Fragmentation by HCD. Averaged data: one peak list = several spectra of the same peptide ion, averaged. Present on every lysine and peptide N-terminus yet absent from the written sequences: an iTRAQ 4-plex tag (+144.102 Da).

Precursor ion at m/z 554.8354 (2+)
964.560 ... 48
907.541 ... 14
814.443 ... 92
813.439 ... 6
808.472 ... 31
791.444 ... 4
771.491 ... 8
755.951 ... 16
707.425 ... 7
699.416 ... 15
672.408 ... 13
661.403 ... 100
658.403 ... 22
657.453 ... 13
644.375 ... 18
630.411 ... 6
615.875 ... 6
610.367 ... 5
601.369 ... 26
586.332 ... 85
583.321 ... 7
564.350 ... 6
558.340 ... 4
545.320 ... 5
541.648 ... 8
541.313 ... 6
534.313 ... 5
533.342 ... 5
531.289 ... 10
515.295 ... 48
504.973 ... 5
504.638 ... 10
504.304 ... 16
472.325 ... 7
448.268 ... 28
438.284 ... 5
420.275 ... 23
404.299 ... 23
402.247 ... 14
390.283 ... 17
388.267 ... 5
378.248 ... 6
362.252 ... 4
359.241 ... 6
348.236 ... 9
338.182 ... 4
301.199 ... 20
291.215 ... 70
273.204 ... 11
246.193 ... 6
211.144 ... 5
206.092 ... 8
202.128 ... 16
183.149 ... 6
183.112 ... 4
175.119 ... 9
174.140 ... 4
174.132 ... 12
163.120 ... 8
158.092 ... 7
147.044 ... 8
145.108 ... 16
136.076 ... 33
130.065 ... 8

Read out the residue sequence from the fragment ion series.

The precursor sits at m/z 554.8354 with charge 2+, so the neutral mass is 1107.656 Da.

We read the y series from the C-terminus, starting from water plus a proton (19.018):
y1 175.119: +156.101 = R
y2 338.182: +163.063 = Y
y4 564.350: +226.168 = possibly L/I + L/I
y5 661.403: +97.053 = P
y6 808.472: +147.069 = F
y7 907.541: +99.069 = V
Spacing between the final y ion and MH+: 201.12 = G with the terminal +144.10

b-ion series, N-terminus onward, starting at 1.007 (a proton):
b1 202.128: +201.121 = G with the terminal +144.10
b2 301.199: +99.071 = V
b3 448.268: +147.069 = F
b4 545.320: +97.052 = P
b5 658.403: +113.083 = L/I
b6 771.491: +113.088 = L/I
Delta (MH+ - H2O - last b): 319.16 = a gap, perhaps R + Y

Calculated mass 1107.656 Da; matched peptide GVFPLLYR. The mass differences alone cannot distinguish L from I.

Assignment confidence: very high
Marked peaks:
175.119,y1
338.182,y2
564.350,y4
661.403,y5
808.472,y6
907.541,y7
202.128,b1
301.199,b2
448.268,b3
545.320,b4
658.403,b5
771.491,b6
158.092,y1-17
644.375,y5-17
791.444,y6-17
273.204,a2
420.275,a3
630.411,a5
136.076,Y immonium
145.108,whole tag